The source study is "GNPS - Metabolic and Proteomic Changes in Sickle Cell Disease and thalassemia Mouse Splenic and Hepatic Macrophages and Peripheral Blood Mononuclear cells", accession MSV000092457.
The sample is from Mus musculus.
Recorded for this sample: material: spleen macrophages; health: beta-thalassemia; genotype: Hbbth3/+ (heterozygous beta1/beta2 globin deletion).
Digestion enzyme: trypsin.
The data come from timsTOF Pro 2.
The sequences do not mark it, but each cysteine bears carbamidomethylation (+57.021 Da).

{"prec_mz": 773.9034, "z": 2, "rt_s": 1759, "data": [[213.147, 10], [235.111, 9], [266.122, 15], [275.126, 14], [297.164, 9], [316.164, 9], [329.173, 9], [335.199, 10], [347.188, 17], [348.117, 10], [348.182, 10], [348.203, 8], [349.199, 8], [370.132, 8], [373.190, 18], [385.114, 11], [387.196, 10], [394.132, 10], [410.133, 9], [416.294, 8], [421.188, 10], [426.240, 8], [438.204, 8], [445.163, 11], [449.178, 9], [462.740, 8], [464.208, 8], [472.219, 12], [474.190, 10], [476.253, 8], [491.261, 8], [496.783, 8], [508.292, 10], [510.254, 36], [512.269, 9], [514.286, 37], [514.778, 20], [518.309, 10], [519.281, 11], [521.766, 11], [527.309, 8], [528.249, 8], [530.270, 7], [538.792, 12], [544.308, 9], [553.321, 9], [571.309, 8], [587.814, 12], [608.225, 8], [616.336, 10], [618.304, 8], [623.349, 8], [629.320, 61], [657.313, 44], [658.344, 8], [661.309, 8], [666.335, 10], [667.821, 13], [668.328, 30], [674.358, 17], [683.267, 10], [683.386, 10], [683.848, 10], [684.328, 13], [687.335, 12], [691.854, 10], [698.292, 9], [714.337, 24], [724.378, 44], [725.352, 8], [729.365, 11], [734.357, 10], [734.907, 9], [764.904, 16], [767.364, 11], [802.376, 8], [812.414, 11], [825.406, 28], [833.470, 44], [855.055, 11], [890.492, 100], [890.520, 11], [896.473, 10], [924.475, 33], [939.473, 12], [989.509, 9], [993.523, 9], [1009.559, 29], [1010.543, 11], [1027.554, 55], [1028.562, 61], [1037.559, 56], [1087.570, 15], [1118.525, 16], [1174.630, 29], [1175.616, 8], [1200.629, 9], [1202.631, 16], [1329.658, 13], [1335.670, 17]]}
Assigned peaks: 347.188 = y3, 510.254 = y4, 623.349 = y5, 833.470 = y7, 890.492 = y8, 1027.554 = y9, 514.286 = y9 2+, 1174.630 = y10, 587.814 = y10 2+, 667.821 = y11 2+, 724.378 = y12 2+, 373.190 = b3, 657.313 = b5, 714.337 = b6, 924.475 = b8, 462.740 = b8 2+, 1037.559 = b9, 519.281 = b9 2+, 1200.629 = b10, 1329.658 = b11, 1009.559 = y9-H2O, 1010.543 = y9-NH3, 691.854 = b12-H2O 2+, 629.320 = a5, 896.473 = a8, 764.904 = p-H2O 2+, 421.188 = internal LCF, 445.163 = internal CFH, 616.336 = internal PLLYE, 1028.562 = y9 isotope
ID: VLCFHGPLLYEAK, firm
Mods: only the fixed ones
Backbone bonds with an ion: 10 of 12
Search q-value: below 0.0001
Protein's organism: Mus musculus
Precursor neutral mass: 1545.792 Da